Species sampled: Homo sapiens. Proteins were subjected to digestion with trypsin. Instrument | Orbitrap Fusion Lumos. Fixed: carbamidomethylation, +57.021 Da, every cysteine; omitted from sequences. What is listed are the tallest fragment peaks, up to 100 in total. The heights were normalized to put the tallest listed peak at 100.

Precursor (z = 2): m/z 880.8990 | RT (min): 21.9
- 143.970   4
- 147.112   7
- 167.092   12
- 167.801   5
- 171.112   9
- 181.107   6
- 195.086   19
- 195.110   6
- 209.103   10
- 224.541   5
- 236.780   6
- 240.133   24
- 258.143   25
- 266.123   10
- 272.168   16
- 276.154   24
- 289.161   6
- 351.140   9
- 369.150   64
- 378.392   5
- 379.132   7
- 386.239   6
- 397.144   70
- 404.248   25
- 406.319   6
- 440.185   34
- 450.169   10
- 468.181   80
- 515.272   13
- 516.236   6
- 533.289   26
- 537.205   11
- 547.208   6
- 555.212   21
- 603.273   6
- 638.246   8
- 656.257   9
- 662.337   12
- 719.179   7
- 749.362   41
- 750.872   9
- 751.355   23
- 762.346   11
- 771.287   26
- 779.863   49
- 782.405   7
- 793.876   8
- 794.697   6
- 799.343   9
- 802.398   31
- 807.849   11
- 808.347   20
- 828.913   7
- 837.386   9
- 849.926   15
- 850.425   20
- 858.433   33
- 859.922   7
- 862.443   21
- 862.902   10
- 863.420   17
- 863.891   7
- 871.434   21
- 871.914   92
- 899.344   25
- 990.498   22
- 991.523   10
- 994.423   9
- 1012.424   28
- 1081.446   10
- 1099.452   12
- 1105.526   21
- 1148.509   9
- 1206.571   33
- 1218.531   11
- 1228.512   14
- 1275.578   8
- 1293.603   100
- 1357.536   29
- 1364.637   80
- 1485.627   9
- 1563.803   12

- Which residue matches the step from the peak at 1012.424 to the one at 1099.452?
  The residue mass of serine (S) is 87.032, which matches the gap of 87.028.

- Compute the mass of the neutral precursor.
  In daltons, 1759.783, from (m/z − 1.00728) × 2.

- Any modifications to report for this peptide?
  Yes. Modification list: deamidation on N2.

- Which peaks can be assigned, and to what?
  y1 at 147.112; internal GH-CO at 167.092; internal HA-CO at 181.107; internal GH at 195.086; internal HA at 209.103; y2-H2O at 258.143; internal GHA at 266.123; y2 at 276.154; a4 at 369.150; b4-H2O at 379.132; y3-H2O at 386.239; b4 at 397.144; y3 at 404.248; a5 at 440.185; b9++ at 450.169; b5 at 468.181; y4-H2O at 515.272; y4 at 533.289; b6-H2O at 537.205; b6 at 555.212; b7-H2O at 638.246; b7 at 656.257; y5 at 662.337; y6 at 749.362; y13++ at 751.355; b8 at 771.287; y14++ at 779.863; b15++ at 807.849; b15++ 13C at 808.347; y15++ at 837.386; y7 at 862.443; b9 at 899.344; y8 at 990.498; b10-H2O at 994.423; b10 at 1012.424; b11-H2O at 1081.446; b11 at 1099.452; y9 at 1105.526; y10 at 1206.571; b12 at 1228.512; y11-H2O at 1275.578; y11 at 1293.603; b13 at 1357.536; y12 at 1364.637; b14 at 1485.627

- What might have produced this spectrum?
  SN(+0.98)GHASTDQLSEEKEK (98%)

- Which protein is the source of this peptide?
  Ras-related protein Rab-27A (RAB27A, P51159), residues 201 to 216.

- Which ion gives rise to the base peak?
  m/z 1293.603 is y11: the last 11 residues (STDQLSEEKEK), charge 1+.